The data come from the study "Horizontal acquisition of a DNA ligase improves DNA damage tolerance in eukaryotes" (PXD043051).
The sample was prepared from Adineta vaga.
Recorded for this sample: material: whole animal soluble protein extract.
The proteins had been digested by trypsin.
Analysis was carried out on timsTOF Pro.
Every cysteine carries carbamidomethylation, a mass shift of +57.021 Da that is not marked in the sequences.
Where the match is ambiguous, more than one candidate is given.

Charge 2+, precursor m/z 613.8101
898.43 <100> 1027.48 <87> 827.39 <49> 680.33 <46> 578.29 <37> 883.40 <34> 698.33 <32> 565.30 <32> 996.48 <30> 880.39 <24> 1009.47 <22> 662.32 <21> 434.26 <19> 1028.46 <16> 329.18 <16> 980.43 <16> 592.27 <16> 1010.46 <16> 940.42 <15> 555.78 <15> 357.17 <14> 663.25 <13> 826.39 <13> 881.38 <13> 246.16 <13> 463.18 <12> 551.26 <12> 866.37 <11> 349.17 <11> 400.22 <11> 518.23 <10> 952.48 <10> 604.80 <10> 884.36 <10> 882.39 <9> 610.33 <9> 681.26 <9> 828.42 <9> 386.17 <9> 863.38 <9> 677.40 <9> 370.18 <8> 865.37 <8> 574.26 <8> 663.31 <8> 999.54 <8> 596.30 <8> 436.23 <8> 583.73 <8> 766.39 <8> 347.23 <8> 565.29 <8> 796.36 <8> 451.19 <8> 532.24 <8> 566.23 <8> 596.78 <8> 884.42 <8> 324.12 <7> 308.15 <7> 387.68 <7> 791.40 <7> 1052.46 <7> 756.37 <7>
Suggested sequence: AKEAFDMSISK (65%) or AKEAFDMSLSK (30%)
I/L variants: identical fragment masses.
Annotated peaks, assuming the first: 898.43 y8 | 1027.48 y9 | 827.39 y7 | 680.33 y6 | 578.29 y10++ | 565.30 y5 | 880.39 b8 | 1009.47 y9-H2O | 662.32 b6 | 434.26 y4 | 329.18 b3 | 1010.46 y9-NH3 | 400.22 b4 | 604.80 precursor-H2O++ | 663.31 y6-NH3 | 347.23 y3 | 532.24 b10-NH3++